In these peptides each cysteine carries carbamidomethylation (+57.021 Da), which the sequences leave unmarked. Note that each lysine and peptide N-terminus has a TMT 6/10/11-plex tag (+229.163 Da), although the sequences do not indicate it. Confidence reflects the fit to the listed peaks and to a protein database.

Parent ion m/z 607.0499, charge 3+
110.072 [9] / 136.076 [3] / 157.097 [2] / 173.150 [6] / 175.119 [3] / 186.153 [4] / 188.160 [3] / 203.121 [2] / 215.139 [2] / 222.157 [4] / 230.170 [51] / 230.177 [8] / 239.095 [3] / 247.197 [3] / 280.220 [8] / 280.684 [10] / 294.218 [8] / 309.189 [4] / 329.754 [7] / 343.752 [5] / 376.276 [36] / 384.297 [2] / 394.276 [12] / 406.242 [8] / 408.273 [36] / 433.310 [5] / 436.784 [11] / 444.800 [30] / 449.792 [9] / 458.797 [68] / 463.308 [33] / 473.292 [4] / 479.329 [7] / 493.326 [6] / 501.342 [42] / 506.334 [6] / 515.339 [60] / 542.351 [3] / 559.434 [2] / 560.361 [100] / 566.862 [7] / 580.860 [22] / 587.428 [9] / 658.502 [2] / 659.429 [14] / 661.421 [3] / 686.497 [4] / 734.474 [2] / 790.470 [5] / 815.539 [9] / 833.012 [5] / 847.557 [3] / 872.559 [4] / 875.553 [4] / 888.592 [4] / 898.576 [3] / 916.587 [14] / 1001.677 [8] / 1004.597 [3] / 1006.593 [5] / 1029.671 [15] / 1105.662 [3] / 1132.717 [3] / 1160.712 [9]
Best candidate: KVETLMVPSK
Probability correct: 0.99
Competing matches: -
Modified residues: only the fixed ones | Formula: C74[13C]12H150N15[15N]3O21S | Error: +1.2 ppm | Share of listed intensity explained: 71% | Backbone bonds with an ion: 9 of 9 | Species: Homo sapiens | Measured neutral mass: 1818.128 Da
Fragment matches: y1 (376.28) | y2 (463.31) | y3 (560.36) | y3^2 (280.68) | y4 (659.43) | y5 (790.47) | y7 (1004.60) | b1 (587.43) | b1^2 (294.22) | b2 (686.50) | b2^2 (343.75) | b3 (815.54) | b3^2 (408.27) | b4 (916.59) | b4^2 (458.80) | b5 (1029.67) | b5^2 (515.34) | b6 (1160.71) | b6^2 (580.86) | y3-H2O (542.35) | b4-H2O (898.58) | b4-H2O^2 (449.79) | b5-H2O^2 (506.33) | a1 (559.43) | a2 (658.50) | a4 (888.59) | a5 (1001.68) | a6 (1132.72) | TL internal (215.14) | intact tag (230.17)

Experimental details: Taxonomy: Homo sapiens. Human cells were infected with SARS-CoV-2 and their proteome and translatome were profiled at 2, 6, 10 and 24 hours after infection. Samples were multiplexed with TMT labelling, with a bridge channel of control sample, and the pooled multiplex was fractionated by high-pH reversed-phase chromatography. Conditions of this sample: run type: fraction series; material: cells; fraction: 7. The digesting enzyme was trypsin. Acquisition: HCD on Q Exactive HF.